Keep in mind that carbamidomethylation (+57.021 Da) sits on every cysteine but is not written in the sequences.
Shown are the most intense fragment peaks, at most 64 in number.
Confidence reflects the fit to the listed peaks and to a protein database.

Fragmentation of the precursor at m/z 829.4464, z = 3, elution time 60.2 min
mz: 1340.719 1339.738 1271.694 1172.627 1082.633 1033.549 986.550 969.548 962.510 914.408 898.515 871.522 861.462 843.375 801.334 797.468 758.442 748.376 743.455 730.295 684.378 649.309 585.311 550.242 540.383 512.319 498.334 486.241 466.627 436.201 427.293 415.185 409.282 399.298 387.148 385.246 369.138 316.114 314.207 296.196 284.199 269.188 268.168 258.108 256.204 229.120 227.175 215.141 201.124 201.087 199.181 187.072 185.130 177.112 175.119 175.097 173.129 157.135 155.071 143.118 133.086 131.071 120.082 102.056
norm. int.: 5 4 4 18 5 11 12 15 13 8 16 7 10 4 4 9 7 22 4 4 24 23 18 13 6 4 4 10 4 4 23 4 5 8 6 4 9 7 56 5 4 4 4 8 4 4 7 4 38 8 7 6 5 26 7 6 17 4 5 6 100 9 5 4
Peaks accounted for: 102.06 is imm E, 173.13 is a2, 175.12 is y1, 201.12 is b2, 258.11 is int. GEA, 296.20 is b3-H2O, 314.21 is b3, 316.11 is int. AED, 385.25 is int. ATLV, 399.30 is a4, 409.28 is b4-H2O, 415.19 is int. AEDV, 427.29 is b4, 436.20 is y3, 486.24 is y4-CH4SO, 540.38 is b5, 550.24 is y4, 585.31 is y5-CH4SO, 649.31 is y5, 684.38 is y6-CH4SO, 748.38 is y6, 797.47 is y7-CH4SO, 861.46 is y7, 898.52 is y8-CH4SO, 962.51 is y8, 969.55 is y9-CH4SO, 1033.55 is y9, 1082.63 is y10-CH4SO, 1339.74 is y13-CH4SO
ID: SLLIIAEDVEGEALATLVVNNM(ox)R
Certainty: almost certain
Competing matches: -
Mods: oxidation on M22
Elemental formula: C107H184N28O37S
Monoisotopic mass: 2485.3098 Da
Mass error: +3.0 ppm
Neutral mass: 2485.317 Da

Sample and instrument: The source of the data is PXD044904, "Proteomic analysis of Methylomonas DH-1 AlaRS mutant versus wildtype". The sample was prepared from Methylomonas sp. Experimental condition: strain: DH-1; material: cells; medium: nitrate mineral salts medium with 20% methane. Digested with trypsin. How were the spectra acquired? On Q Exactive Plus, using HCD.